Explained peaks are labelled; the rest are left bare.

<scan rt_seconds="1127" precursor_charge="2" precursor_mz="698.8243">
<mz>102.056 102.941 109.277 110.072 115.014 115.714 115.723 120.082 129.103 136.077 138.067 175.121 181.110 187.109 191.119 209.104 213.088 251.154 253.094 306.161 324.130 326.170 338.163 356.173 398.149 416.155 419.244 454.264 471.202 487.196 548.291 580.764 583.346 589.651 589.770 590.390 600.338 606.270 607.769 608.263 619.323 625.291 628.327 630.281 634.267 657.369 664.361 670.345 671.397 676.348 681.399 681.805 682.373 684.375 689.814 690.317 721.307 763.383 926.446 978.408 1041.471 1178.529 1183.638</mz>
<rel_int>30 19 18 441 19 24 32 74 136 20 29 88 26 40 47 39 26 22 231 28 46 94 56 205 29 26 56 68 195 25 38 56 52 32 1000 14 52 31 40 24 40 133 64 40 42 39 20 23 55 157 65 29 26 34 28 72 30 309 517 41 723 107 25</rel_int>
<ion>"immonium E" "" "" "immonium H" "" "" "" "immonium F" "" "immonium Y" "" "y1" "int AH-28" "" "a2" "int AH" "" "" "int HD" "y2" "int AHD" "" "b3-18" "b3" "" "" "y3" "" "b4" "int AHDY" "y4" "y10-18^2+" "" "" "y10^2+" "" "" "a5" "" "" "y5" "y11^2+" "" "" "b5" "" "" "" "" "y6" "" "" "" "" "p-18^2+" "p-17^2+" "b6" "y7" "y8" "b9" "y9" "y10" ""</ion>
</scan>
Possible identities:
1) FAHDYSGAEIMR: 0.99
Molecular formula: C61H89N17O19S | Calculated monoisotopic mass: 1395.6241 Da | Mass error: +7.1 ppm | Intensity explained: 80% | Cleavages seen: 11 of 11 | Precursor neutral mass: 1395.634 Da | Termini: one end was not made by the enzyme | Order taken from the database: none

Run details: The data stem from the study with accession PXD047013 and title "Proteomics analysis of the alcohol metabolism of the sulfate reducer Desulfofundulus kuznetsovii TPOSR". Biological source: Desulfofundulus sp. TPOSR. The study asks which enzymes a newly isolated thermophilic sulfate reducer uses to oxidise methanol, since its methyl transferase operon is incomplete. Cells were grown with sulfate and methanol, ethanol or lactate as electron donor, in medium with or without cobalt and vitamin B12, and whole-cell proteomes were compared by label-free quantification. Experimental condition: strain: TPOSR (DSM 110707); genome: GCF_011393055.1; material: cells; time: mid-exponential phase. Digested with trypsin. The measurements used Orbitrap Exploris 480 as the mass spectrometer and HCD for fragmentation.